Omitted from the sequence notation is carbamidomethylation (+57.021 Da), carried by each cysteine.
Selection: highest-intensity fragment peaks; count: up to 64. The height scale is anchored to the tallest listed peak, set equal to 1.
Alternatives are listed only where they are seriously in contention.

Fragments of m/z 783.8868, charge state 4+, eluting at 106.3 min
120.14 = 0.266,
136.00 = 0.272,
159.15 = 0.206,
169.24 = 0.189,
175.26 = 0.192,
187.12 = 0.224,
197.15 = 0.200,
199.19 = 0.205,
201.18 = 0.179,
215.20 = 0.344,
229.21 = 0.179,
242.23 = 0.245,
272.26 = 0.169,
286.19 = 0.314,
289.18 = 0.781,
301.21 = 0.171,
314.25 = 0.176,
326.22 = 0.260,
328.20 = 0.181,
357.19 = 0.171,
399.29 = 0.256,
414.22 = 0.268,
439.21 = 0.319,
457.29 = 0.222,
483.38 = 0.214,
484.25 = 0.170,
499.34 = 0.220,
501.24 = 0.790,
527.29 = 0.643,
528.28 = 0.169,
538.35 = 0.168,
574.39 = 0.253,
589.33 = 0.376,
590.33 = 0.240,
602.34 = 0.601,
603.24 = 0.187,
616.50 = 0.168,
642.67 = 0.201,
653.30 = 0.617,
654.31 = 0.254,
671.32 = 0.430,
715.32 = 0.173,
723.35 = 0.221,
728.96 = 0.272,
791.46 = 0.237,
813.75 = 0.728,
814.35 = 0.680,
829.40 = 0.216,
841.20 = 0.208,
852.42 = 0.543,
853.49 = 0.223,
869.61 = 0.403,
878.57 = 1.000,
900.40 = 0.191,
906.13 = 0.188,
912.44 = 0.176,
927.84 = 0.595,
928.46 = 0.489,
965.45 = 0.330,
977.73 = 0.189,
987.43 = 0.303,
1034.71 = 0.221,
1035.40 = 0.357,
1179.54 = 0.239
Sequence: LQDGLPVELVDVVEGLDGCHSANITPDNR
Estimated confidence: confident, 99%
Runners-up: none in contention
PTMs: only the fixed ones
Precursor mass error: -0.4 ppm
Backbone bonds with an ion: 21 of 28
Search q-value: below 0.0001
Precursor neutral mass: 3131.518 Da
Annotation: y1 175.26 | y2 289.18 | y4 501.24 | y5 602.34 | y6 715.32 | y7 829.40 | y8 900.40 | y9 987.43 | y12++ 671.32 | y13++ 728.96 | y15++ 813.75 | y16++ 878.57 | y17++ 927.84 | y18++ 977.73 | y19++ 1035.40 | b2 242.23 | b3 357.19 | b4 414.22 | b5 527.29 | b8 852.42 | b9 965.45 | b11 1179.54 | b7 or y20+++ 723.35 | y24+++ or y16-H2O++ 869.61 | b5 isotope 528.28 | y5 isotope 603.24 | b8 isotope 853.49

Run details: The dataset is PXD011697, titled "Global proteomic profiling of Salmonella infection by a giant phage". The sample comes from Salmonella phage SPN3US. Recorded for this sample: material: cells; medium: M9CA medium with glucose. Enzyme: trypsin. Instrument: Orbitrap Fusion Lumos. Fragment tolerance: 0.5 m/z.